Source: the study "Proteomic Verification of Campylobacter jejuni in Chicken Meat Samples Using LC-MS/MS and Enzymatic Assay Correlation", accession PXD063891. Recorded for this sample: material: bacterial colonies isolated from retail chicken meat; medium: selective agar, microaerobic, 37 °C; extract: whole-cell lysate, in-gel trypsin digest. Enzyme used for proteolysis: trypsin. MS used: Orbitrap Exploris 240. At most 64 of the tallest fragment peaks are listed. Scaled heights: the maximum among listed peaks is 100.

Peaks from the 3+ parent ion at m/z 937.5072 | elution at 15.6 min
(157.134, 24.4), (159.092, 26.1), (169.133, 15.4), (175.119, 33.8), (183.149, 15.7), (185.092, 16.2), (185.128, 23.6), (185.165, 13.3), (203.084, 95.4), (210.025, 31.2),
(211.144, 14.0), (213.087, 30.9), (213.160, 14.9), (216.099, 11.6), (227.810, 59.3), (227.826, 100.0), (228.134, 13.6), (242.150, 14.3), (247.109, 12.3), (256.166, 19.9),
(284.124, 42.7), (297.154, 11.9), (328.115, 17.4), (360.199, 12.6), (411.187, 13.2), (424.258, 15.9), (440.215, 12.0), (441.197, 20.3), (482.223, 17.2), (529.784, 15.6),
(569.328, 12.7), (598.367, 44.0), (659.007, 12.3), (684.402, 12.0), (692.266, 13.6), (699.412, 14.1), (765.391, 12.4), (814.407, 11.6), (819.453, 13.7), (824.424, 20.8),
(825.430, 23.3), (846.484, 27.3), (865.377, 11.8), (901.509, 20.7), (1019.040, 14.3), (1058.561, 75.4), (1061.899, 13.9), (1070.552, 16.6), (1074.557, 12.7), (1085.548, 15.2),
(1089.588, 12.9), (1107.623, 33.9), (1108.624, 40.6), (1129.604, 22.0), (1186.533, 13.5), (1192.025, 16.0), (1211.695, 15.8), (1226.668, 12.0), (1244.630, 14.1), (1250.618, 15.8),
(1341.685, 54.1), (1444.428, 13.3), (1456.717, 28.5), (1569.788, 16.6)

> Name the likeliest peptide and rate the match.
ALAASVVAFAVQLIDPDAPDFTPVLNR [99%]

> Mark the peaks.
a2 (157.13), y1 (175.12), b2 (185.13), b3 (256.17), internal PDA (284.12), internal DPD (328.12), internal PVLN (424.26), internal IDPD (441.20), y9++ (529.78), y5 (598.37), y6 (699.41), y7 (846.48), b10 (901.51), y9 (1058.56), y10 (1129.60), y11 (1244.63), y12 (1341.69), y13 (1456.72), y14 (1569.79)